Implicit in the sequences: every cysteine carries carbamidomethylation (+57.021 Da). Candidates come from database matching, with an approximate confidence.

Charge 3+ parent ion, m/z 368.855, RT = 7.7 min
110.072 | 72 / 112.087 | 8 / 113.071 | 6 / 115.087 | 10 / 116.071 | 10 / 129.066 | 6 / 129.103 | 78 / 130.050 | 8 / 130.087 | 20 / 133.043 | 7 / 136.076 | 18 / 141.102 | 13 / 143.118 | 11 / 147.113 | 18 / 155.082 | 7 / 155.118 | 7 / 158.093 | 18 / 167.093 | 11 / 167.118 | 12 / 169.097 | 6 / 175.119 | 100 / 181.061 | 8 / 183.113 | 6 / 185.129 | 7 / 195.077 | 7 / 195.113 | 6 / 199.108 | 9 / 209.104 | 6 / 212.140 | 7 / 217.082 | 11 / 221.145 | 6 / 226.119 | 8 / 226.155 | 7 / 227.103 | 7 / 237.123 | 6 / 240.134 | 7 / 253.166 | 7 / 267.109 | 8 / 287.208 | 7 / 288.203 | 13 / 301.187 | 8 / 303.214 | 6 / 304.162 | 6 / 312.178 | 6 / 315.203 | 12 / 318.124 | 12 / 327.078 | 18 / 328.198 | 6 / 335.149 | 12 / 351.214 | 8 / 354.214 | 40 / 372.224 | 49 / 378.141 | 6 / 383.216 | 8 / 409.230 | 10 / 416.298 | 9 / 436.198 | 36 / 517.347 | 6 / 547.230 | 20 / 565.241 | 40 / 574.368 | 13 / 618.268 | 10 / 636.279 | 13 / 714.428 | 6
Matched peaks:
112.087,imm. R-NH3
133.043,imm. C(cam)
158.093,y1-NH3+
175.119,y1+
183.113,b2-NH3+
253.166,b3-H2O+
318.124,y2-NH3+
335.149,y2+
354.214,b4-H2O+
372.224,b4+
436.198,y3+
547.230,y4-H2O+
565.241,y4+
618.268,y5-H2O+
636.279,y5+
Suggested sequence: KAATPAETCR - near certain, 99%
Modifications: only the fixed ones | Molecular formula: C44H77N15O16S | Matched intensity: 40% | Species: Mus musculus | Precursor neutral mass: 1103.543 Da | Residues the ladder does not order: K1-T4

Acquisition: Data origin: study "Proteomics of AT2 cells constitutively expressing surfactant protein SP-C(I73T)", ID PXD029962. Source species: Mus musculus. AT2 cells isolated, proteins extracted by MPLEx, reduced, alkylated, trypsin digested, C18 desalted; nanoLC (70 cm C18) on Q Exactive HF-X, data-dependent HCD, label-free. Sample conditions: strain: C57BL/6J; material: isolated lung alveolar type 2 cells; genotype: Sftpc I73T knock-in (I73T/CreERT). Protein digestion was performed with trypsin. Fragment ions were generated by HCD.